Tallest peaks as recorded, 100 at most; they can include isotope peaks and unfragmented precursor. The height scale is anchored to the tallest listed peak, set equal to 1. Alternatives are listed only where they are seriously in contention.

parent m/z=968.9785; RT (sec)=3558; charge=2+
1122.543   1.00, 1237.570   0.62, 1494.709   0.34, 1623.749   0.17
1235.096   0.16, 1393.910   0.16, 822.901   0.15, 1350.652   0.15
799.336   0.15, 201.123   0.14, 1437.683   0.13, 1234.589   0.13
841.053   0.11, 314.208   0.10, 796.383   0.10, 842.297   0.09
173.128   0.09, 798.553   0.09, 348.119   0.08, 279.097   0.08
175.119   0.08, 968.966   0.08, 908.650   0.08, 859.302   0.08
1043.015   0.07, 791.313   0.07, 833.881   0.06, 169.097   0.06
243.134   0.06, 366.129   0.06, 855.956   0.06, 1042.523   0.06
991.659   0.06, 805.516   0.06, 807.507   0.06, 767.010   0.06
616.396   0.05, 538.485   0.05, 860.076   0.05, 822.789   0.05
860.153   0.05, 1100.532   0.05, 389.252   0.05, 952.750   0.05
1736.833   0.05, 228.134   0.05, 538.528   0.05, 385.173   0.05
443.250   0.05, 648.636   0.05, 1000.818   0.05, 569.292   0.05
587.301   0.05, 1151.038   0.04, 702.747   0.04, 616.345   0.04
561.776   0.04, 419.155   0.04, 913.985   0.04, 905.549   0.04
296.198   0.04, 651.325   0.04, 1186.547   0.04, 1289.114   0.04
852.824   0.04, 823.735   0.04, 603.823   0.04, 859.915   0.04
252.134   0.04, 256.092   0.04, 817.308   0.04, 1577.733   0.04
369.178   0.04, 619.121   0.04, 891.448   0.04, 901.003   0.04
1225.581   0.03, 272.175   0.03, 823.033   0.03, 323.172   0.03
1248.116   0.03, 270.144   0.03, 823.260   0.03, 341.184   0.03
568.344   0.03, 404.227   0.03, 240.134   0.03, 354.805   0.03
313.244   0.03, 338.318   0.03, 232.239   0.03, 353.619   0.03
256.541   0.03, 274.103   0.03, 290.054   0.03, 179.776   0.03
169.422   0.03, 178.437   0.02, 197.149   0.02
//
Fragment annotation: 175.119 y1 +R, 389.252 y3 +TL, 796.383 y6 +YED, 1122.543 y9 +PTQ, 561.776 y9++, 1237.570 y10 +D, 1350.652 y11 +I, 1437.683 y12 +S, 1494.709 y13 +G, 1623.749 y14 +E, 1736.833 y15 +L, 201.123 b2 +SL, 314.208 b3 +L, 443.250 b4 +E, 587.301 b6 +GS, 859.915 y15-H2O++, 296.198 b3-H2O, 569.292 b6-H2O, 173.128 a2, 243.134 internal LE, 256.092 internal EGS-H2O, 274.103 internal EGS
Peptide: SLLEGSIDPTQYEDTLR (confidence 0.99)
Mods: none
Calculated mass: 1935.9426 Da
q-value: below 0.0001
Order not shown by the fragments: S1-L2, P9-Q11, Y12-D14, T15-L16

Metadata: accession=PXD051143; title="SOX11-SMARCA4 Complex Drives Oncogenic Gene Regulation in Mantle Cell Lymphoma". organism=Homo sapiens. Recorded for this sample: strain: JVM2; material: nuclear protein extract; genotype: BioID2-SOX11 fusion; treatment: doxycycline 0.1 ug/mL and biotin 50 uM; time: 24 h; extract: streptavidin pull-down of biotinylated proteins. Peptides were generated by digestion with trypsin. Instrument: Orbitrap Fusion Lumos; fragmentation: HCD.